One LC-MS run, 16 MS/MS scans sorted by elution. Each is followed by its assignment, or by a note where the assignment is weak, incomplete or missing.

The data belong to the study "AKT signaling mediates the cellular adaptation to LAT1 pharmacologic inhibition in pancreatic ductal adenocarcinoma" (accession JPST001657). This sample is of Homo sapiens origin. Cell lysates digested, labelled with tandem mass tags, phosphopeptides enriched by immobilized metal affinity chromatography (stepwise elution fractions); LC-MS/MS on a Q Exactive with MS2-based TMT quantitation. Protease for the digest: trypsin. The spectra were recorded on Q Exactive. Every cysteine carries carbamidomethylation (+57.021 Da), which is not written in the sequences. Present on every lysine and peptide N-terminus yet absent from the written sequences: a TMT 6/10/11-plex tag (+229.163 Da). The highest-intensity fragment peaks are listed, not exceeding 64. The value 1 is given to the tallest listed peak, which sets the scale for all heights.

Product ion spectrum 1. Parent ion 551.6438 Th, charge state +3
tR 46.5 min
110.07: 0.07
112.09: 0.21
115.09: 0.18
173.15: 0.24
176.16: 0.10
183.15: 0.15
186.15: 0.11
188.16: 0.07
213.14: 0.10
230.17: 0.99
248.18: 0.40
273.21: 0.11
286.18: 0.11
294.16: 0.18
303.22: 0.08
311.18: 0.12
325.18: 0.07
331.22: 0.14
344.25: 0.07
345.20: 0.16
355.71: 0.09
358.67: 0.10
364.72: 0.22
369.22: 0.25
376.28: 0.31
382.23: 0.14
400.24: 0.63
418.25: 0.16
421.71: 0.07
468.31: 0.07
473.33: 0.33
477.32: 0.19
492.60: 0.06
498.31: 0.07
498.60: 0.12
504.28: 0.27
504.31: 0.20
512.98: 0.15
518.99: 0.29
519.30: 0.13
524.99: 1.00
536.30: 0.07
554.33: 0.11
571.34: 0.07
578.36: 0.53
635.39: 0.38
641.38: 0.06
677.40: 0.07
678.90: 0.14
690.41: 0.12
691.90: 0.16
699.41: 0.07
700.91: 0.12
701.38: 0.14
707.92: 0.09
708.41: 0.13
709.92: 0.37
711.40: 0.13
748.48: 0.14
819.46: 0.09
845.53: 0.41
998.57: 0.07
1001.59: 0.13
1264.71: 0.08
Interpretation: TS[Phospho]PGRPLGTTK, 99%
Mass error: +1.9 ppm
Observed mass: 1651.910 Da
Marked peaks:
imm(R-NH3) 112.09
cleaved tag 230.17
a1 303.22
int. PGR 311.18
b1 331.22
b5-H3PO4++ 355.71
y1 376.28
b2-H3PO4 400.24
y2 477.32
p-H3PO4+++ 518.99
y9++ 578.36
y4 635.39
y5 748.48
y6 845.53

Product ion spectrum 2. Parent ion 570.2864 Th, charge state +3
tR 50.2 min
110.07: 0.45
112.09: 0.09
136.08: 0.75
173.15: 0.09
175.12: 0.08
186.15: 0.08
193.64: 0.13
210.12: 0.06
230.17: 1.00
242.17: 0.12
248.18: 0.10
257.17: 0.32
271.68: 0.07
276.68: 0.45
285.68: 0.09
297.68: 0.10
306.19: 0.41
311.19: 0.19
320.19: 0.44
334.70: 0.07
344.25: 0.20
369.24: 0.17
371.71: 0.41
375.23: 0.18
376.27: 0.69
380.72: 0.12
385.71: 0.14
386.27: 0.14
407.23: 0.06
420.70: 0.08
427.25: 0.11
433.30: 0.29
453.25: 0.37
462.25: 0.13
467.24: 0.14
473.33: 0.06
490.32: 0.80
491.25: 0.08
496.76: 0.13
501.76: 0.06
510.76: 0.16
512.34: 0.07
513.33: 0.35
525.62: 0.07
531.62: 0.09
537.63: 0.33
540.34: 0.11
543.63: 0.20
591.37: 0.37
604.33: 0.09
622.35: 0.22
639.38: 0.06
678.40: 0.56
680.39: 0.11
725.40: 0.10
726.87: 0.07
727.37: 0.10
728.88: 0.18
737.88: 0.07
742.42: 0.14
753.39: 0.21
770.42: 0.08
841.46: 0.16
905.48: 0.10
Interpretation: RPS[Phospho]SMYSTGGK, 65% / RPSS[Phospho]MYSTGGK, 30%
Observed mass: 1707.837 Da
Marked peaks under the best match:
imm(R-NH3) 112.09
imm(Y) 136.08
b1++ 193.64
cleaved tag 230.17
b2++ 242.17
b3-H3PO4++ 276.68
b4-H3PO4++ 320.19
y1 376.27
b5-H3PO4++ 385.71
b1 386.27
y2 433.30
b6-H3PO4++ 467.24
y3 490.32
b7-H3PO4++ 510.76
p-H3PO4+++ 537.63
y4 591.37
b4-H3PO4 639.38
y5 678.40
b5-H3PO4 770.42
y6 841.46

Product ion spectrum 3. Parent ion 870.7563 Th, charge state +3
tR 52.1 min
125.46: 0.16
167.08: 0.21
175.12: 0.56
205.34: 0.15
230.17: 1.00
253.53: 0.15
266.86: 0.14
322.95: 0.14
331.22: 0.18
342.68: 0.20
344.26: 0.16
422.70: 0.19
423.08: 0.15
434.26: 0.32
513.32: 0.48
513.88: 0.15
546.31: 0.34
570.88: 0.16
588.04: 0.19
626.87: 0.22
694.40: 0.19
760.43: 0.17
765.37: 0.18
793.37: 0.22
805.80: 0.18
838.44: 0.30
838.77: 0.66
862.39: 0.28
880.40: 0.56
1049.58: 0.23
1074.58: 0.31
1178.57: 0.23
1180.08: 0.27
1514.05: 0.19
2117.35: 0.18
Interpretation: TSQCSSPSLSASPGS[Phospho]PTRPQIR, 50% / TSQCSSPSLSAS[Phospho]PGSPTRPQIR, 20% / TSQCSSPS[Phospho]LSASPGSPTRPQIR, 10% / TSQCSSPSLS[Phospho]ASPGSPTRPQIR, 5%
Observed mass: 2609.247 Da
Marked peaks under the best match:
y1 175.12
cleaved tag 230.17
b1 331.22
y7++ 434.26
y4 513.32
b3 546.31
y14-NH3++ 765.37
b5 793.37
b6-H2O 862.39
b6 880.40

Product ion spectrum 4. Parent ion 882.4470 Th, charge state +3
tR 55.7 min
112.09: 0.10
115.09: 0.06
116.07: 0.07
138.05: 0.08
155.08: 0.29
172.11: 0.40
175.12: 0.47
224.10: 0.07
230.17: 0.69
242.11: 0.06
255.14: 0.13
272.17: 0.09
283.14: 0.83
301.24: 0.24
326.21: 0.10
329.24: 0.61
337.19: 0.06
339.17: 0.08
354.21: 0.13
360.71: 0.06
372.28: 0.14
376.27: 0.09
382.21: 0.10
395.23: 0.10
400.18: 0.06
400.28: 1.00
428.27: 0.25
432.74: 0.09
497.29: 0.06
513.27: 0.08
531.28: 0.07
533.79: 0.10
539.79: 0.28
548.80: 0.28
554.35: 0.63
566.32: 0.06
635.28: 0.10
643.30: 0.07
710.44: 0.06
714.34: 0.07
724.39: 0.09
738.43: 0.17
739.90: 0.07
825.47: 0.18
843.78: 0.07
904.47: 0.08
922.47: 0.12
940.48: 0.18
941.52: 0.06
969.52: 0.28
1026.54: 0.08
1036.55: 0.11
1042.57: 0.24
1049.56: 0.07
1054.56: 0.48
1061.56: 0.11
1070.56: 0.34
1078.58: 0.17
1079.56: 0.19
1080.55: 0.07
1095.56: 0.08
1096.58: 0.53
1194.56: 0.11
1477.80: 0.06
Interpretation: VAPGPSSGSTPGQVPGSSALSS[Phospho]PRR, 75% / VAPGPSSGSTPGQVPGSSALS[Phospho]SPRR, 5%
Observed mass: 2644.319 Da
Marked peaks under the best match:
imm(R-NH3) 112.09
int. PG 155.08
y1 175.12
int. GPS-H2O 224.10
cleaved tag 230.17
int. GPS 242.11
int. PGQ 283.14
a1 301.24
b1 329.24
int. PGPS 339.17
a2 372.28
int. PGQV 382.21
int. PGSSA 400.18
b2 400.28
y3 428.27
y4-H3PO4 497.29
int. PGSSAL 513.27
y11-H3PO4++ 548.80
b4 554.35
a6 710.44
b6 738.43
b7 825.47
a9 941.52
b9 969.52
a10 1042.57
b10 1070.56
y11-H3PO4 1096.58
y11 1194.56

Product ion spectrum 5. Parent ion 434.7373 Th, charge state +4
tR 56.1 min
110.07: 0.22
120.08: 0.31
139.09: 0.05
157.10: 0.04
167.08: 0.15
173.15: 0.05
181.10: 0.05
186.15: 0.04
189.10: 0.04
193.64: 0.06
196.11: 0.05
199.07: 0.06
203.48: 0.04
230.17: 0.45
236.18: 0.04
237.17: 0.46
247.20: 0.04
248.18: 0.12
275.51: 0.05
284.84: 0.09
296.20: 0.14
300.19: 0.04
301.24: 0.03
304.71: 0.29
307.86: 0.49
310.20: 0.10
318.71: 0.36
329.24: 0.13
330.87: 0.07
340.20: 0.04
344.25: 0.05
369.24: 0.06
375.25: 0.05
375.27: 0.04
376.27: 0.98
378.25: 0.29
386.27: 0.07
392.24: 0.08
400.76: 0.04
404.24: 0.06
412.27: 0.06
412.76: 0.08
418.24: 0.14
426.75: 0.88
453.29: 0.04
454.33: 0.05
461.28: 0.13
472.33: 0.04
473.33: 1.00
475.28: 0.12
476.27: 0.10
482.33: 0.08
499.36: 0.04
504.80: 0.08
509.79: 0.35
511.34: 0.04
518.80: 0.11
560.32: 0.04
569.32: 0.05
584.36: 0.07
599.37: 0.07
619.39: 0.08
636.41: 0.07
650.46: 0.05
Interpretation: RIHFS[Phospho]PSEPK, 99%
Mass error: -1.3 ppm
Observed mass: 1734.920 Da
Marked peaks:
imm(H) 110.07
imm(F) 120.08
b1++ 193.64
cleaved tag 230.17
y2++ 237.17
b3-NH3++ 310.20
b3++ 318.71
y1 376.27
b1 386.27
b4++ 392.24
b5-H3PO4++ 426.75
y2 473.33
b6-H3PO4++ 475.28
b2-NH3 482.33
b2 499.36
b7-H3PO4++ 518.80
y3-H2O 584.36
b3-NH3 619.39
b3 636.41

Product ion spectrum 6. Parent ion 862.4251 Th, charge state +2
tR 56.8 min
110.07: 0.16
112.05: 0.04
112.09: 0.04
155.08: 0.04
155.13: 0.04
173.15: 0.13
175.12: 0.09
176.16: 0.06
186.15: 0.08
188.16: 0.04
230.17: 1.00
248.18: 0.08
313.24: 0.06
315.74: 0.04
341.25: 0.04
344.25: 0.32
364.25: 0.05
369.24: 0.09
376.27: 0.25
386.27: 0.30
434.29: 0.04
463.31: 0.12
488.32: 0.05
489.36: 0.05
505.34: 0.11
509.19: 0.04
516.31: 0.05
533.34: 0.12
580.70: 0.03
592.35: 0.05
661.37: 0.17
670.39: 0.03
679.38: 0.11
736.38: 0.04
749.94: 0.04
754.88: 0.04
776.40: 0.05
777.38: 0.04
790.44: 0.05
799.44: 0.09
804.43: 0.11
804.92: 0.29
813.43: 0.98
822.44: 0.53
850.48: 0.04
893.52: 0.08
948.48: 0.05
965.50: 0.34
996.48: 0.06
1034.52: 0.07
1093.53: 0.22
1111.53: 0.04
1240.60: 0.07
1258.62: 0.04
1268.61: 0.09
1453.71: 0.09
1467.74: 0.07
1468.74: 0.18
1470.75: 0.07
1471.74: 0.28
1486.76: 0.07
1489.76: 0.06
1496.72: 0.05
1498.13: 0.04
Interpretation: RFPGYDS[Phospho]ESK, 99%
Mass error: -1.6 ppm
Observed mass: 1722.836 Da
Marked peaks:
imm(R-NH3) 112.09
cleaved tag 230.17
y1 376.27
b1 386.27
y2 463.31
a2 505.34
b2-NH3 516.31
b2 533.34
y3 592.35
y4-H3PO4 661.37
b4-NH3 670.39
y5-H3PO4 776.40
p-H3PO4++ 813.43
b5 850.48
b6-NH3 948.48
b6 965.50
y7-H3PO4 996.48
b7-H3PO4 1034.52
y8-H3PO4 1093.53
y9-H3PO4 1240.60

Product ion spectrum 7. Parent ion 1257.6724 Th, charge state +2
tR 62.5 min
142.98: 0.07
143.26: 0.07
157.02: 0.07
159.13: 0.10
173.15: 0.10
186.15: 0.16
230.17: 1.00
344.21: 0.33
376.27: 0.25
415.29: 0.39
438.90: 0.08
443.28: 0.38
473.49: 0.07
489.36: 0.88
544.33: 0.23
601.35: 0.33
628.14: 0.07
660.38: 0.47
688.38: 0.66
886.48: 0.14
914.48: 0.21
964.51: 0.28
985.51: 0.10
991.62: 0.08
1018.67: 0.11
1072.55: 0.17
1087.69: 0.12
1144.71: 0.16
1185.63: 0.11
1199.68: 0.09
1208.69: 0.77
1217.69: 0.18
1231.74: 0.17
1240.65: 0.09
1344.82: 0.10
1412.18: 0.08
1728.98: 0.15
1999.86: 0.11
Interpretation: GGVTGSPEASISGS[Phospho]KGDLK, 95% / GGVTGSPEASIS[Phospho]GSKGDLK, 5%
Mass error: -1.8 ppm
Observed mass: 2513.330 Da
Marked peaks under the best match:
cleaved tag 230.17
b2 344.21
y1 376.27
a3 415.29
b3 443.28
y2 489.36
b4 544.33
b5 601.35
a6 660.38
b6 688.38
a8 886.48
b8 914.48
b17-H3PO4++ 964.51
b9 985.51
y5 1018.67
b10 1072.55
y6-H3PO4 1087.69
y7-H3PO4 1144.71
b11 1185.63
p-H3PO4++ 1208.69
y8-H3PO4 1231.74
y9-H3PO4 1344.82
y13-H3PO4 1728.98

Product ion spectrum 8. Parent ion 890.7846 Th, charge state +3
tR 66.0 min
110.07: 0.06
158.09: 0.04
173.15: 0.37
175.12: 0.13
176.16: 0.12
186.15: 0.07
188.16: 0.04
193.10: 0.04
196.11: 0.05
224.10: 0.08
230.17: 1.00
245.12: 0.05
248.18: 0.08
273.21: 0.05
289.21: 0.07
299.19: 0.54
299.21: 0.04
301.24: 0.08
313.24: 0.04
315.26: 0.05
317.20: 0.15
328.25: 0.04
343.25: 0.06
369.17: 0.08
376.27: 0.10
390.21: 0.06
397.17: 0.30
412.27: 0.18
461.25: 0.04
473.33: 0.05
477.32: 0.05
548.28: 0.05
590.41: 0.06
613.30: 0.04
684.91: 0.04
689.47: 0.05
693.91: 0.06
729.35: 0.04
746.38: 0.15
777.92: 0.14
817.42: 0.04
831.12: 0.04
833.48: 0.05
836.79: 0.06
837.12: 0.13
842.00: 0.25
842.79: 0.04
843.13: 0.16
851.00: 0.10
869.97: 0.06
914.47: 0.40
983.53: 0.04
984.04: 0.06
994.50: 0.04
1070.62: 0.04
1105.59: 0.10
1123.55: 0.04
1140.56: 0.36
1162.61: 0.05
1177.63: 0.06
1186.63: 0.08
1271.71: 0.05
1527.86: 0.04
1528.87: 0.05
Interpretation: S[Phospho]PFGGLGTM[Oxidation]KPEPAPTSAGASR, 85% / SPFGGLGT[Phospho]M[Oxidation]KPEPAPTSAGASR, 5%
Mass error: +1.1 ppm
Observed mass: 2669.332 Da
Marked peaks under the best match:
y1-NH3 158.09
y1 175.12
cleaved tag 230.17
y2-NH3 245.12
a1 369.17
y4 390.21
b1 397.17
y5 461.25
y6 548.28
a3 613.30
y8-NH3 729.35
y8 746.38
y9 817.42
y10 914.47
y12 1140.56

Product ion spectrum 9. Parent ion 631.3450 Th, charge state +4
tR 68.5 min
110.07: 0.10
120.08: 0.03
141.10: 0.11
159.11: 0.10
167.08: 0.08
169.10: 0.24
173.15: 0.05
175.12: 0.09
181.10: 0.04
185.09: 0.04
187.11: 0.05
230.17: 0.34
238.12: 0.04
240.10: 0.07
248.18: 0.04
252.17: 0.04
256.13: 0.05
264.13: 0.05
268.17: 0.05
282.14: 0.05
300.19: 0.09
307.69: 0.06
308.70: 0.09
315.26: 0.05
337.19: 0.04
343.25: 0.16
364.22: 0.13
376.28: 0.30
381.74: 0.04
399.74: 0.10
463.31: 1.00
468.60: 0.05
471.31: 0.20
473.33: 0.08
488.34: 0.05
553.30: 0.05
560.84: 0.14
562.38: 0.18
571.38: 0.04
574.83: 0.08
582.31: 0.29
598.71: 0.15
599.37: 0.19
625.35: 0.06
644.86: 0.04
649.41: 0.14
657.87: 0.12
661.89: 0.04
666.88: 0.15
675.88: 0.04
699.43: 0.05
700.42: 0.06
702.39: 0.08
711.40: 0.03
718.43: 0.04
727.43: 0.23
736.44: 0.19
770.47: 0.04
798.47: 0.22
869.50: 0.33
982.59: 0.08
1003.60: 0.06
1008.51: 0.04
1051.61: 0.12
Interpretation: LQQQAALS[Phospho]PTTAPAVSSVSK, 98%
Mass error: -2.0 ppm
Observed mass: 2521.351 Da
Marked peaks:
int. AP-CO 141.10
int. VS-CO 159.11
int. AP 169.10
int. VS 187.11
cleaved tag 230.17
int. PAV 268.17
a1 315.26
b1 343.25
y1 376.28
y2 463.31
b2 471.31
y3 562.38
a3 571.38
b3 599.37
y4 649.41
a4 699.43
y5-H2O 718.43
b4 727.43
y5 736.44
a5 770.47
b5 798.47
b6 869.50
b7 982.59
y8 1003.60
b8-H3PO4 1051.61

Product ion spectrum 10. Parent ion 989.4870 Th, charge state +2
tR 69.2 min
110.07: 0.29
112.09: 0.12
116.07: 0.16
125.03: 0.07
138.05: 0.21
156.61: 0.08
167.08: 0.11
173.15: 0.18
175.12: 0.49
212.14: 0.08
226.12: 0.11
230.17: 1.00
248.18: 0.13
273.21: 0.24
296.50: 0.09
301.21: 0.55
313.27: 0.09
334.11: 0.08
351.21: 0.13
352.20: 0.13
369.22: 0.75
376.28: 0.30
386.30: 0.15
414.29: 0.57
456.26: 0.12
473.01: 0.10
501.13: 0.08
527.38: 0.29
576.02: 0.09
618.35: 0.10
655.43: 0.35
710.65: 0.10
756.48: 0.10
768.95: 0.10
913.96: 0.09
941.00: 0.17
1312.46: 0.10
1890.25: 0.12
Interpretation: ALIQTCLNS[Phospho]PDSPPR, 90% / ALIQTCLNSPDS[Phospho]PPR, 5%
Mass error: +0.0 ppm
Observed mass: 1976.959 Da
Marked peaks under the best match:
imm(R-NH3) 112.09
y1 175.12
cleaved tag 230.17
a1 273.21
b1 301.21
y3-H2O 351.21
y3-NH3 352.20
y3 369.22
a2 386.30
b2 414.29
y4 456.26
b3 527.38
b4 655.43
b5 756.48

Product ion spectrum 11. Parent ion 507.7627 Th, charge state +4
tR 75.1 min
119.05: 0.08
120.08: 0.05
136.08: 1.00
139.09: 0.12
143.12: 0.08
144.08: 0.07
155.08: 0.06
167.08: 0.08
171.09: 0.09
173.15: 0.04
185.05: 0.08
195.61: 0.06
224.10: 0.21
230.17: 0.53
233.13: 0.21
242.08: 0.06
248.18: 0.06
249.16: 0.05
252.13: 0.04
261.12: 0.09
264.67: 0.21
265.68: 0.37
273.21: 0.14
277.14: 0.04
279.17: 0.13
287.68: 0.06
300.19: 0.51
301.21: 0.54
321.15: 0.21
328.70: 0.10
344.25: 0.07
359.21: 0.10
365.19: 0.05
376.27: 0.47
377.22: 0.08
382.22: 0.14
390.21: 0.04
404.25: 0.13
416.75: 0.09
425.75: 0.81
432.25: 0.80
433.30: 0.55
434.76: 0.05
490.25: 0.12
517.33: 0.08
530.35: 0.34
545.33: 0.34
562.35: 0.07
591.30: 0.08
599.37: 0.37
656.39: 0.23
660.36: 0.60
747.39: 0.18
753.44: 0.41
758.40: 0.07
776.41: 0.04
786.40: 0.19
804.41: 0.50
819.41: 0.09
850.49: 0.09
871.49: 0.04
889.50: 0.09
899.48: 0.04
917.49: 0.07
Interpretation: AMLDSGIYPPGS[Phospho]PGK, 99%
Mass error: +0.6 ppm
Observed mass: 2027.022 Da
Marked peaks:
imm(Y) 136.08
int. PG 155.08
cleaved tag 230.17
int. YP-CO 233.13
int. PPG 252.13
int. YP 261.12
y3++ 265.68
a1 273.21
y4-H3PO4++ 300.19
b1 301.21
y5-H3PO4++ 328.70
y1 376.27
y6-H3PO4++ 377.22
a2 404.25
y7-H3PO4++ 425.75
b2 432.25
y2 433.30
a3 517.33
y3 530.35
b3 545.33
y4-H3PO4 599.37
y5-H3PO4 656.39
b4 660.36
b5 747.39
y6-H3PO4 753.44
a6 776.41
b6-H2O 786.40
b6 804.41
y7-H3PO4 850.49
a7 889.50
b7-H2O 899.48
b7 917.49

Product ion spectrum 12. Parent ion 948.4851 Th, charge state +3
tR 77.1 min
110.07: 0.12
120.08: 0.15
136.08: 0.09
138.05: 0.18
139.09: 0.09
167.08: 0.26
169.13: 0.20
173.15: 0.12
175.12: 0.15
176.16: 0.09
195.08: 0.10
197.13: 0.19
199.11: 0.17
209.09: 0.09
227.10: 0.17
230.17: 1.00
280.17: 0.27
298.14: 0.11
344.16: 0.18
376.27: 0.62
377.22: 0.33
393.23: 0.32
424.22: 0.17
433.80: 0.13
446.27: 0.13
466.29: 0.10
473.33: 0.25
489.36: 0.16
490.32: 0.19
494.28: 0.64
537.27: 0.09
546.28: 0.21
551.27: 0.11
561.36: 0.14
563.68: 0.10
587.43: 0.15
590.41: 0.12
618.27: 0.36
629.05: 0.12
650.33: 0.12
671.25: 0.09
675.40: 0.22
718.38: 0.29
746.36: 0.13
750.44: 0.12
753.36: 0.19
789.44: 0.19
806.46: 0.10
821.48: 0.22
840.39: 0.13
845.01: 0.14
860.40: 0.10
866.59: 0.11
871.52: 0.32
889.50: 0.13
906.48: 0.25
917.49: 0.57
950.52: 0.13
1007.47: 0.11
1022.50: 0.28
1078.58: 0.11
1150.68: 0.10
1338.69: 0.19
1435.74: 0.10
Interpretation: EGSYSSLS[Phospho]PPTLTPVM[Oxidation]PVNAGGK, 80% / EGSYSSLSPPTLT[Phospho]PVM[Oxidation]PVNAGGK, 5%
Observed mass: 2842.433 Da
Marked peaks under the best match:
imm(Y) 136.08
cleaved tag 230.17
y1 376.27
y3 490.32
y4 561.36
y5 675.40
b5 753.36
b6 840.39
y7 871.52
b8-H3PO4 1022.50
y10-CH4SO 1150.68

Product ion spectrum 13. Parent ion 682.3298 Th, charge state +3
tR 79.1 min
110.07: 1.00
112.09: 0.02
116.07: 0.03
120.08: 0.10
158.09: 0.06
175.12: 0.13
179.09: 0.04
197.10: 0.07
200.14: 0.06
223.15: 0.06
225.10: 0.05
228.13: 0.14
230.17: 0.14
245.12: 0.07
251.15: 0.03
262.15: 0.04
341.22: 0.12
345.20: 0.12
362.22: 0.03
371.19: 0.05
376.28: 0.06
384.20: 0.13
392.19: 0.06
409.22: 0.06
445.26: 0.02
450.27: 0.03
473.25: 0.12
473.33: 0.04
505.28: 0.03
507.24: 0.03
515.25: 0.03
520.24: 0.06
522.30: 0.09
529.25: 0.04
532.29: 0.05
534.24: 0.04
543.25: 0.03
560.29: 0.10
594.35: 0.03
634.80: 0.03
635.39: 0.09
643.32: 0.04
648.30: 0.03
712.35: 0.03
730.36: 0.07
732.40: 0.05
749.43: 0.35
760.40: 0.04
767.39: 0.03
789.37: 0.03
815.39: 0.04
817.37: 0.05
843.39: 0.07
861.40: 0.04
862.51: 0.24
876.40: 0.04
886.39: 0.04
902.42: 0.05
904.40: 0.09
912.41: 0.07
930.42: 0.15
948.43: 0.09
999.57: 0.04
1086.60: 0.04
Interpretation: DQST[Phospho]SMSHINLLFSR, 55% / DQSTS[Phospho]MSHINLLFSR, 40%
Observed mass: 2043.968 Da
Marked peaks under the best match:
imm(H) 110.07
imm(R-NH3) 112.09
imm(F) 120.08
y1-NH3 158.09
y1 175.12
int. SH-CO 197.10
int. IN-CO 200.14
int. HI-CO 223.15
int. SH 225.10
int. IN 228.13
cleaved tag 230.17
y2-NH3 245.12
int. HI 251.15
y2 262.15
int. INL 341.22
b1 345.20
y3-NH3 392.19
y3 409.22
a2 445.26
b2 473.25
y4-NH3 505.28
y4 522.30
a3 532.29
b8-H3PO4++ 543.25
b3 560.29
y5 635.39
b4-H3PO4 643.32
b5-H3PO4 730.36
y6-NH3 732.40
y6 749.43
b6-H3PO4 861.40
y7 862.51
b7-H3PO4 948.43
y8 999.57
y9 1086.60

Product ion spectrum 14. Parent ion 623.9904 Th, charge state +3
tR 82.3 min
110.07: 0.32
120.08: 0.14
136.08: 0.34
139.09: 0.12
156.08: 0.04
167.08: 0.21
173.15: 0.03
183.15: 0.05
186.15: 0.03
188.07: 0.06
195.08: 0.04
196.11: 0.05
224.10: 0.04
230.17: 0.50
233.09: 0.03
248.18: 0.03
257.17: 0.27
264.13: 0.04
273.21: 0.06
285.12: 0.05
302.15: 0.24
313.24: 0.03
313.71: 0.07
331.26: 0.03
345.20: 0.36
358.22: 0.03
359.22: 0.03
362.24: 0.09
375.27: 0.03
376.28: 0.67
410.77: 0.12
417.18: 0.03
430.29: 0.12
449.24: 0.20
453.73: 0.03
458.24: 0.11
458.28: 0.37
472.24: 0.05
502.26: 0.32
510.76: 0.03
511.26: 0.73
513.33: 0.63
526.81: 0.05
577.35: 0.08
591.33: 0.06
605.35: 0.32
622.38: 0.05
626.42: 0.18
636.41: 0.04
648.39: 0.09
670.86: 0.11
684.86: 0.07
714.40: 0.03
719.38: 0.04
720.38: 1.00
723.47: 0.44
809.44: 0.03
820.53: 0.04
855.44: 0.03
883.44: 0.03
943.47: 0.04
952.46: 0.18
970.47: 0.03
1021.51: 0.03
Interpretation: DLFDYS[Phospho]PPLHK, 99%
Mass error: +0.8 ppm
Observed mass: 1868.949 Da
Marked peaks:
imm(H) 110.07
imm(F) 120.08
imm(Y) 136.08
cleaved tag 230.17
y2++ 257.17
y3++ 313.71
b1 345.20
y4++ 362.24
y1 376.28
y5++ 410.77
a2 430.29
b2 458.28
y2 513.33
y7-H3PO4++ 526.81
a3 577.35
p-H3PO4+++ 591.33
b3 605.35
y3 626.42
y10-H3PO4++ 714.40
b4 720.38
y4 723.47
y5 820.53
a5 855.44
b5 883.44
b6-H3PO4 952.46

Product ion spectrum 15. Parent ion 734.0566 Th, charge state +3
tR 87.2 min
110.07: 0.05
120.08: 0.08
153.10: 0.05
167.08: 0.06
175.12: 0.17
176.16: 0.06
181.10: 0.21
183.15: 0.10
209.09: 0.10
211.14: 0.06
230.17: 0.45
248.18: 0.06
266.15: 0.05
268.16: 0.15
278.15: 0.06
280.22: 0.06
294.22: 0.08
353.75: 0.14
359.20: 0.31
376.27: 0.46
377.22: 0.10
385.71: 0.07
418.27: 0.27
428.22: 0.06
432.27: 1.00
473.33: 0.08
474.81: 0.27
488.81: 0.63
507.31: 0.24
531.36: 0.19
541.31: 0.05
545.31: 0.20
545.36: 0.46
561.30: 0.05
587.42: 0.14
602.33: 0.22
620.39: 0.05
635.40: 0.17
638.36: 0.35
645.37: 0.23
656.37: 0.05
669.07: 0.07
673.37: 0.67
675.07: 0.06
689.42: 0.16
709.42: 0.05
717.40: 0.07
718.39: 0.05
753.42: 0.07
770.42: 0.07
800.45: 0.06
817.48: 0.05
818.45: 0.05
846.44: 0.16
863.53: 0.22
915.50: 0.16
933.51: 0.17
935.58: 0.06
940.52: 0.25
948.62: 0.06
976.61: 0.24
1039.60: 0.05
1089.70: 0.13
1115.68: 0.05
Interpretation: KFELLPT[Phospho]PPLS[Phospho]PSR, 98%
Mass error: -1.4 ppm
Observed mass: 2199.148 Da
Marked peaks:
imm(F) 120.08
y1 175.12
cleaved tag 230.17
b1++ 294.22
y3 359.20
y4-H3PO4 428.22
b3++ 432.27
b4++ 488.81
y5-H3PO4 541.31
b5++ 545.36
b1 587.42
b7-H3PO4++ 635.40
y6-H3PO4 638.36
b3 863.53
a4 948.62
b4 976.61
b5 1089.70

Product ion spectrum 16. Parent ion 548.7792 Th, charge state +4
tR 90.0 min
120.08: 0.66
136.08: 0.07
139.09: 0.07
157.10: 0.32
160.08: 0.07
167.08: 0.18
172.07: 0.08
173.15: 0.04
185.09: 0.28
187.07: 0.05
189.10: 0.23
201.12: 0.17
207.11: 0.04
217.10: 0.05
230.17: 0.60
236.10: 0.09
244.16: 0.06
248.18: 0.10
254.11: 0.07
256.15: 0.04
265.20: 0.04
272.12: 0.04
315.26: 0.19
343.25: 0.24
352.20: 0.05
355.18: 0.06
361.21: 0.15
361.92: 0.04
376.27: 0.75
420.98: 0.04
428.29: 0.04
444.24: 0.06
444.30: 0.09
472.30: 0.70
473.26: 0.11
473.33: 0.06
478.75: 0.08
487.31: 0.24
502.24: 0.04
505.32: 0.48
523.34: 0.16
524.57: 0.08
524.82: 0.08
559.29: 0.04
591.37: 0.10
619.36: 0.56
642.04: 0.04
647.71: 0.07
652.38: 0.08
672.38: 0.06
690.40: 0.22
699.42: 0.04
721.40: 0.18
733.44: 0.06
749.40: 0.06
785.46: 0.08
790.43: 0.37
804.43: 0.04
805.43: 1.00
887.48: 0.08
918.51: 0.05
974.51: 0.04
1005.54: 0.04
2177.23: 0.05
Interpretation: IEFADLSPSPSS[Phospho]FEK, 95%
Mass error: +1.0 ppm
Observed mass: 2191.088 Da
Marked peaks:
imm(F) 120.08
int. SP-CO 157.10
int. SP-H2O 167.08
int. SP 185.09
int. AD 187.07
int. LS 201.12
cleaved tag 230.17
y2-H2O++ 244.16
int. SPS-H2O 254.11
int. SPS 272.12
a1 315.26
b1 343.25
y4-H3PO4++ 361.21
y1 376.27
a2 444.30
b2 472.30
y2-H2O 487.31
y6++ 502.24
y2 505.32
a3 591.37
b3 619.36
y3 652.38
b4 690.40
y4-H3PO4 721.40
b5 805.43
b6 918.51
b7 1005.54